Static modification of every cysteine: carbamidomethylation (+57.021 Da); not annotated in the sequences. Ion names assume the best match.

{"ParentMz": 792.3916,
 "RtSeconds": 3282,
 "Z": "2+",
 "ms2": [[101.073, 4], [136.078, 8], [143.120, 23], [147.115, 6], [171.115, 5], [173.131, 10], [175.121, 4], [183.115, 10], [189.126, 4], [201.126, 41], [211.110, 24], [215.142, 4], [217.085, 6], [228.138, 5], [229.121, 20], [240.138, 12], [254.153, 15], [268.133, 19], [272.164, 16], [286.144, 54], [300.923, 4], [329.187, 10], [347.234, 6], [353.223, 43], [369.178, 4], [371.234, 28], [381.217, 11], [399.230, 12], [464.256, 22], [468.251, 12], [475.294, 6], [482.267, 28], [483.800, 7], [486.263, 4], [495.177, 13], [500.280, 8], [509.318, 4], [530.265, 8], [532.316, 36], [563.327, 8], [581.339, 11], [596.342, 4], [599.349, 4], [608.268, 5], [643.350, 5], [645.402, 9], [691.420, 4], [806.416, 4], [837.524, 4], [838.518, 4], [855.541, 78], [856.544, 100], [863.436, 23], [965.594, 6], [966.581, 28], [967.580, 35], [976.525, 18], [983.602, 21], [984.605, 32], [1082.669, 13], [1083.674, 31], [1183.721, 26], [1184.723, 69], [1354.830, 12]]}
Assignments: 175.121 = y1, 530.265 = y4, 643.350 = y5, 806.416 = y6, 863.436 = y7, 976.525 = y8, 217.085 = b2, 495.177 = b4, 608.268 = b5, 136.078 = immonium Y
Proposed sequence: TDYDIIGYLPEER (0.90)
Formula: C71H106N16O25
Precursor mass error: +10.8 ppm
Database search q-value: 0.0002
Protein match: ABC transporter ATP-binding protein (RAK27_06875, A0AAW9K7X0)
Position in protein: 68-80
Measured neutral mass: 1582.769 Da
Stretches of unproven order: T1-D2, Y3-D4, P10-E12
Likely also present: EVGITVQPLIGGASIK, charge 2, m/z 791.48; its peaks: 147.115 = y1, 229.121 = b2, 286.144 = b3, 347.234 = y3, 399.230 = b4, 475.294 = y5, 500.280 = b5, 532.316 = y6, 599.349 = b6, 645.402 = y7, 855.541 = y9, 983.602 = y10, 1082.669 = y11, 1183.721 = y12

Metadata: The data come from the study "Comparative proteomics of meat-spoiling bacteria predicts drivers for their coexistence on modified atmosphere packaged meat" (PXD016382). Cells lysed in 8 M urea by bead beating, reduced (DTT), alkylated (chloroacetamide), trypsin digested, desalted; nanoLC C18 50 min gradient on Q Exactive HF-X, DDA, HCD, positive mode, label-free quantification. Experimental condition: material: bacterial cells; medium: meat simulation medium; time: exponential growth phase. Peptides were generated by digestion with trypsin. For these measurements the instrument was Q Exactive HF-X and fragmentation was done by HCD.